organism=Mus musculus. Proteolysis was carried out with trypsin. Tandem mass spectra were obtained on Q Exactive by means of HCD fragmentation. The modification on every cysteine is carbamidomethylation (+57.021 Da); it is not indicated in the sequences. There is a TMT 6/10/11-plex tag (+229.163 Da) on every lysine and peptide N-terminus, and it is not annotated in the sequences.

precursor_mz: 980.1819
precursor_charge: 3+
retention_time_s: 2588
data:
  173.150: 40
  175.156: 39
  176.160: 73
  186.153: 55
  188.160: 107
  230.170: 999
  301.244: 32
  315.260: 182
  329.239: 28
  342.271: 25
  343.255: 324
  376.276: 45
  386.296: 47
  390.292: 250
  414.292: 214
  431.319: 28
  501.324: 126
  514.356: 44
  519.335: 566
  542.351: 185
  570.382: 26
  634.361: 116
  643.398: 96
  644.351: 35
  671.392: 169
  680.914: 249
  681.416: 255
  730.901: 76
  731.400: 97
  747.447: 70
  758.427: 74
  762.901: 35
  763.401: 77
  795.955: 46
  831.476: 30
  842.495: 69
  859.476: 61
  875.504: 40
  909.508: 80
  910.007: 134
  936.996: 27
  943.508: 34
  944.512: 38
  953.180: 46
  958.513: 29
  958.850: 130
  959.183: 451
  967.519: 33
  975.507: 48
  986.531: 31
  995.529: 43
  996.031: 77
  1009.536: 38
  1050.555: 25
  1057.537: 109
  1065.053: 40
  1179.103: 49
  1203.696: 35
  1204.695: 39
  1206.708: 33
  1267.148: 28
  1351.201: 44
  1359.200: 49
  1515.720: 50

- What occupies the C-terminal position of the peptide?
  K, lysine.

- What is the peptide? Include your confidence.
  LAQESTM[Oxidation]DVENDKQQLDE[Methyl]K
Assignment confidence: 90%

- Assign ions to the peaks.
  whole tag = 230.170, y2 = 519.335, b1 = 343.255, y7(2+) M+1 = 681.416, y7(2+) = 680.914, b2 = 414.292, b3 = 542.351, a1 = 315.260, b4 = 671.392, y11(2+) M+1 = 910.007, prec-64(3+) = 958.850, y2-18 = 501.324, y3 = 634.361, b8-64 = 1057.537, a4 = 643.398, y11(2+) = 909.508, b5 = 758.427, y4 = 747.447, b6 = 859.476, a2 = 386.296, y1 = 376.276, a3 = 514.356, y5 = 875.504, y6-17 = 986.531, a6 = 831.476, y12-17(2+) = 958.513

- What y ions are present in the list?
  y1, y2, y3, y4, y5, y7 and y11.

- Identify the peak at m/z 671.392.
  That's b4 at m/z 671.392, in other words the first 4 residues (LAQE), charge 1+.

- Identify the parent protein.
  Myosin-1 (Myh1, Q5SX40), residues 1068 to 1086.

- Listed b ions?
  b1, b2, b3, b4, b5 and b6.